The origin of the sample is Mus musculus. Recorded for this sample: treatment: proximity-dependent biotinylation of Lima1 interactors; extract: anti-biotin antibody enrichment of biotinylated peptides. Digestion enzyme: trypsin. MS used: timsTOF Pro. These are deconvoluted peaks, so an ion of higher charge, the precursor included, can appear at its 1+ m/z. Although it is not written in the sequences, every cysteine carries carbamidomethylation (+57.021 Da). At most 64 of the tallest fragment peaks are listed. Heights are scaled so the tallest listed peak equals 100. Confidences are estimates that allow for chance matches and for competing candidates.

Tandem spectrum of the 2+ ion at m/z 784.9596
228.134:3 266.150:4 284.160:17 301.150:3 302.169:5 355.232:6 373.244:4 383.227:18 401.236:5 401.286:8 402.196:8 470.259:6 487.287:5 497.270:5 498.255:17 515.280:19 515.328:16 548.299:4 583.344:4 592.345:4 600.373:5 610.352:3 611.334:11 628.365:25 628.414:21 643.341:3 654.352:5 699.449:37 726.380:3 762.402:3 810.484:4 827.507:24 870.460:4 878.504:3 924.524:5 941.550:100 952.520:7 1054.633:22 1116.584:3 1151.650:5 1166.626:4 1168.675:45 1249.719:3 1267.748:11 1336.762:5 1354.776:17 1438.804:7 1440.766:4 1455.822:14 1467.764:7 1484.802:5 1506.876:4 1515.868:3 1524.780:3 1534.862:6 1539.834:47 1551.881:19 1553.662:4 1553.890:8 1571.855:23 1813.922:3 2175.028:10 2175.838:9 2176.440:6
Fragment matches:
ion	m/z
y3 +LLR	401.286
y4 +N	515.328
y5 +L	628.414
y6 +A	699.449
y7 +Q	827.507
y8 +N	941.550
y9 +I	1054.633
y10 +N	1168.675
y11 +V	1267.748
y12 +S	1354.776
y13 +T	1455.822
b3 +ITS	302.169
b4 +V	401.236
b5 +N	515.280
b6 +I	628.365
b8 +NQ	870.460
y7-NH3	810.484
y8-NH3	924.524
y10-NH3	1151.650
y12-H2O	1336.762
y13-NH3	1438.804
b3-H2O	284.160
b4-H2O	383.227
b5-H2O	497.270
b5-NH3	498.255
b6-H2O	610.352
b6-NH3	611.334
a4	373.244
a5	487.287
a6	600.373
internal-NI	228.134
internal-SVN	301.150
internal-TSVN	402.196
Suggested sequence: ITSVNINQALNLLR, probability 99%
Share of listed intensity explained: 69% | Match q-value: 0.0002 | Protein match: Kinetochore-associated protein 1 (Kntc1, Q8C3Y4) | Taxon: Mus musculus | Measured neutral mass: 1567.905 Da | Order taken from the database: L12-R14